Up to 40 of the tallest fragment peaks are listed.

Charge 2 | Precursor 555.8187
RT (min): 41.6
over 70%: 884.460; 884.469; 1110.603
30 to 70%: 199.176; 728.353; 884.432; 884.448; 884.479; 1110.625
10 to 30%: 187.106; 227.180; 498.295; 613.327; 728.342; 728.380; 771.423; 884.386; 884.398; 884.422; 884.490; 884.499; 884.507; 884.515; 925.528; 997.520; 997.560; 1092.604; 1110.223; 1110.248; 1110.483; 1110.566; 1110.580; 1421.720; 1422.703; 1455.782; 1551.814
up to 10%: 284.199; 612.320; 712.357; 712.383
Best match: IIGVDLNPNR 90%
Modifications: none
Monoisotopic mass: 1109.6193 Da
Matched intensity: 15%
Bonds covered: 5 of 9
Measured neutral mass: 1109.623 Da
Residues whose order the peaks leave open: L6-R10
Peak identities: y8 at 884.460, b2 at 227.180, y6 at 728.380, b5 at 498.295, y9 at 997.560, b3 at 284.199

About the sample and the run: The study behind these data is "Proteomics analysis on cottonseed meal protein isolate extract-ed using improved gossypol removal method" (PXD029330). Material from Gossypium hirsutum was analysed. Experimental condition: material: cottonseed meal protein isolate; treatment: gossypol removal (phosphoric acid in ethanol). Digested with trypsin. What were the spectra measured on? TripleTOF 6600.